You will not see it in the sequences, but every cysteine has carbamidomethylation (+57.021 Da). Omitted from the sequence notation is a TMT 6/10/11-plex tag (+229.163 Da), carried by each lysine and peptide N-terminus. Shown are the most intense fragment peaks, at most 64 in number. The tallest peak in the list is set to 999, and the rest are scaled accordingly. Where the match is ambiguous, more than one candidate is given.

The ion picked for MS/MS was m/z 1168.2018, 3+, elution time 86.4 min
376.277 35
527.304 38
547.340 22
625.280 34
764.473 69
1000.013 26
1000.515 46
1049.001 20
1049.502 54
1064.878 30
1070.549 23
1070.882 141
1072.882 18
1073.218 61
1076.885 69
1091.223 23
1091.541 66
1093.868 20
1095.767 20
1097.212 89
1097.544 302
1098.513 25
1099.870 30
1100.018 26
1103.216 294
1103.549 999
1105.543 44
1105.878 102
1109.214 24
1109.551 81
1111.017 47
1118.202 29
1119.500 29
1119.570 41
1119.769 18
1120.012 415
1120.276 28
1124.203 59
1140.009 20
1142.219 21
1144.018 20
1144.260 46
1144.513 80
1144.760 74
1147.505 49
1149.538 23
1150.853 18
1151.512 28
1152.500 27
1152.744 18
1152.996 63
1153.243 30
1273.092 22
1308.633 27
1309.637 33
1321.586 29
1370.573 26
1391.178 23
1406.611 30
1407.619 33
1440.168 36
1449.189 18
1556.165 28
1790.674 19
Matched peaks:
y1 376.277
y5 764.473
y10 1406.611
y15++ 1111.017
b3 625.280
b14++ 1049.001
y10-H3PO4 1308.633
b3-H3PO4 527.304
b14-H3PO4++ 1000.013
b14-H3PO4++ iso1 1000.515
y10-H3PO4 iso1 1309.637
y10 iso1 1407.619
Likeliest peptide: S(+79.97)IDALTENENNKNDAECS(+79.97)DSTTVK [0.55] / something unlisted [0.45]
Measured neutral mass: 3501.584 Da

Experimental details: Sample organism: Plasmodium falciparum 3D7. Recorded for this sample: strain: 3D7 DiCre PP7-HA:loxP; material: schizonts (saponin-lysed parasite pellet); medium: RPMI 1640 with Albumax II in human erythrocytes; extract: SMOAC phosphopeptide enrichment, basic reversed-phase fractionation; tmt channels: vehicle (DMSO) vs rapamycin-induced PP7 disruption, 5 each; fraction: fraction 4. The enzyme used for digestion was trypsin. These are CID spectra acquired on Orbitrap Eclipse.